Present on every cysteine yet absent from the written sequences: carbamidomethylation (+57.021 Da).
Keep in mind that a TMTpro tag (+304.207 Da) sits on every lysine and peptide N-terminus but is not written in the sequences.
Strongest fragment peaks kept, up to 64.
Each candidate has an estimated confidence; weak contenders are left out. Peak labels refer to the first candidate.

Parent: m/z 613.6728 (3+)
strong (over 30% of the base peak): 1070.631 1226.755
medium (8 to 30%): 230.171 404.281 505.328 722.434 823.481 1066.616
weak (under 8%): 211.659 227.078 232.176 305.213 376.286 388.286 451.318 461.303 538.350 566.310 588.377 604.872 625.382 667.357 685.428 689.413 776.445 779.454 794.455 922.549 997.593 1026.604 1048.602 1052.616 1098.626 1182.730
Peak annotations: 451.318 = y1 +K, 588.377 = y2 +H, 685.428 = y3 +P, 305.213 = intact tag
Matches:
- AGEIGSSTM(+15.99)PHK 0.60
- VTSTTNMAYNK selected as M+1 0.10
The fragments do not clearly separate these candidates.

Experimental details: Protease used: trypsin. The instrument was Orbitrap Exploris 480. Note that fragments of known charge are reported as if singly charged.